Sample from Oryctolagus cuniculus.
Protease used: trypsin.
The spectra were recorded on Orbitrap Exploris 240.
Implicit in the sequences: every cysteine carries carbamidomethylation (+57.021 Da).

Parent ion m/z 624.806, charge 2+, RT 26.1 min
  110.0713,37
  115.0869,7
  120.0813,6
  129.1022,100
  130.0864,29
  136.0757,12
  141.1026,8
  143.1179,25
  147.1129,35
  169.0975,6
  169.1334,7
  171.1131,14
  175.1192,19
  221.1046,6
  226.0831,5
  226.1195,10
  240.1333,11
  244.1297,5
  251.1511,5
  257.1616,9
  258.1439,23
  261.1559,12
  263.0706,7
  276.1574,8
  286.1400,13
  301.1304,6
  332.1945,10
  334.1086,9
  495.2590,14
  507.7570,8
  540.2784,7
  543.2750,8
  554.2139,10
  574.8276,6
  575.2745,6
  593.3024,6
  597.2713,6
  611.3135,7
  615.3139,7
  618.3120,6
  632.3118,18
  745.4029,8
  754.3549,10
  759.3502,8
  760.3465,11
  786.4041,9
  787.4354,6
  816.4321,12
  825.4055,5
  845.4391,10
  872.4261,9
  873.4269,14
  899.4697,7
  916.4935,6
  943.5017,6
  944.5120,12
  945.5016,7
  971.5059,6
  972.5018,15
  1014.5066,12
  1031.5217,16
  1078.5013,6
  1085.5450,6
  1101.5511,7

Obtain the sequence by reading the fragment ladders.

Taking the precursor at m/z 624.806 with its charge of 2+, we get a neutral mass of 1247.597 Da.

Beginning at water plus a proton (19.018), read the y ions from the C-terminus:
y1 147.1129: +128.0951 = K
y2 261.1559: +114.0430 = N
y3 332.1945: +71.0386 = A
y4 495.2590: +163.0645 = Y
y5 632.3118: +137.0528 = H
y6 745.4029: +113.0911 = L/I
y7 816.4321: +71.0292 = A
y9 1078.5013: +262.0692 = possibly D + M(+15.99), or M + M
What is left from the last y ion to MH+: 170.10 = possibly A + V, or G + L/I

b-ion series, N-terminus onward, starting at 1.007 (a proton):
b2 171.1131: +170.1058 = possibly A + V, or G + L/I
b3 286.1400: +115.0269 = D
b 754.3549: +468.2149 = a gap (residues unknown)

The complement of y 816.4321 lies 147.04 from b 286.1400: M(+15.99)

That gives (170.1058 Da)DM(ox)ALHYANK; these steps do not settle the rest. Any L could be I.

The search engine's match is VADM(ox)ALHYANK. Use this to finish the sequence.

VA accounts for the 170.1058 gap (calc. 170.106).
Total: 1247.597 Da calculated, 1247.597 Da from the precursor.

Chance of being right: 99%
Marked peaks: 129.1022 y1-18, 110.0713 immonium H, 147.1129 y1, 130.0864 y1-17, 143.1179 a2, 258.1439 a3, 632.3118 y5, 495.2590 y4, 171.1131 b2, 286.1400 b3, 1014.5066 y9-64, 136.0757 immonium Y, 261.1559 y2, 816.4321 y7, 754.3549 b7, 332.1945 y3, 334.1086 internal-ADM(ox), 745.4029 y6, 543.2750 y10-64^2, 899.4697 y8-64, 575.2745 y10^2, 1085.5450 y10-64, 1078.5013 y9, 244.1297 y2-17